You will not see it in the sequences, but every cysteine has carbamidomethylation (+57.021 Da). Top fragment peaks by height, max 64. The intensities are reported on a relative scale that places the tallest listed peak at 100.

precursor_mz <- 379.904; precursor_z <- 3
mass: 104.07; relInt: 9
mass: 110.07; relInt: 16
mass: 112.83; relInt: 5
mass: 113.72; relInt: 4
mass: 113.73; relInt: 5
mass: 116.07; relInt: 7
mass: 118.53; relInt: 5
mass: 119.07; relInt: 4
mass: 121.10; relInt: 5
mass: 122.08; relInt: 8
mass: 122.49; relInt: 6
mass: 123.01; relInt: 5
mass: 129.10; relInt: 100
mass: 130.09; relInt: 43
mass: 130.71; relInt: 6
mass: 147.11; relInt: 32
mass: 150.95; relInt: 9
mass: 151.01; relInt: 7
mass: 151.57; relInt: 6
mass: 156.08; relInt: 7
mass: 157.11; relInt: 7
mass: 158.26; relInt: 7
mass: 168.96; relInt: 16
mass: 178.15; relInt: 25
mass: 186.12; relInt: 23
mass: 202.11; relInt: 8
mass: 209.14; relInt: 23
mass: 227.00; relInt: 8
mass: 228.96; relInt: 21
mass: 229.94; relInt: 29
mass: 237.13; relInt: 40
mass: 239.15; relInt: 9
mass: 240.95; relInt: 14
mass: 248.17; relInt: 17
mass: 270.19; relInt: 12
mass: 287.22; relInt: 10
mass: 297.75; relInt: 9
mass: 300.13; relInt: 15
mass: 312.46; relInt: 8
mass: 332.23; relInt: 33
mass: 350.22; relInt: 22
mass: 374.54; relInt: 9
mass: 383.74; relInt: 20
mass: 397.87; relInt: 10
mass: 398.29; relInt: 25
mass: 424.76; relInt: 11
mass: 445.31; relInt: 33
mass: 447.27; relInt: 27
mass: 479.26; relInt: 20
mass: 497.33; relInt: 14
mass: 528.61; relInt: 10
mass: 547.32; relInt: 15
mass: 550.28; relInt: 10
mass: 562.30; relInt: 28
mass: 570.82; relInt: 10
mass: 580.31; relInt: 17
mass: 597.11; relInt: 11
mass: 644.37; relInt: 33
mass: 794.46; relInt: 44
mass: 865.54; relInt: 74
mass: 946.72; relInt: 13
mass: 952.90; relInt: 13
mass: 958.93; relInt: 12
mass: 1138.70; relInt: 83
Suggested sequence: HVIETLIGKK (firm, 99%)
Calculated mass: 1136.6917 Da; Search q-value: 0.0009; Neutral mass: 1136.690 Da; Order taken from the database: H1-V2, G8-K9
Ion assignments: 110.07 is Imm-H | 119.07 is b2 2+ | 129.10 is y1-H2O | 130.09 is y1-NH3 | 147.11 is y1 | 209.14 is a2 | 237.13 is b2 | 332.23 is y3 | 350.22 is b3 | 445.31 is y4 | 479.26 is b4 | 562.30 is b5-H2O | 580.31 is b5

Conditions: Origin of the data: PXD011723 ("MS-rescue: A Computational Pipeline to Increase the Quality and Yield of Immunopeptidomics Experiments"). Species of origin: Homo sapiens. Detergent lysis, W6/32 anti-HLA class I immunoprecipitation, acid elution, reversed-phase prefractionation pooled into two fractions (odd/even), nano-UPLC-MS/MS on Orbitrap Fusion Lumos, unspecific cleavage, label-free. Recorded for this sample: strain: Jurkat; material: cells; health: T-cell acute lymphoblastic leukemia; treatment: lysis with sodium deoxycholate; dose: 0.25% (w/v); extract: HLA class I immunoprecipitation (W6/32); fraction: pooled even fractions. Digestion enzyme: none used. The measurements were made on Orbitrap Fusion Lumos.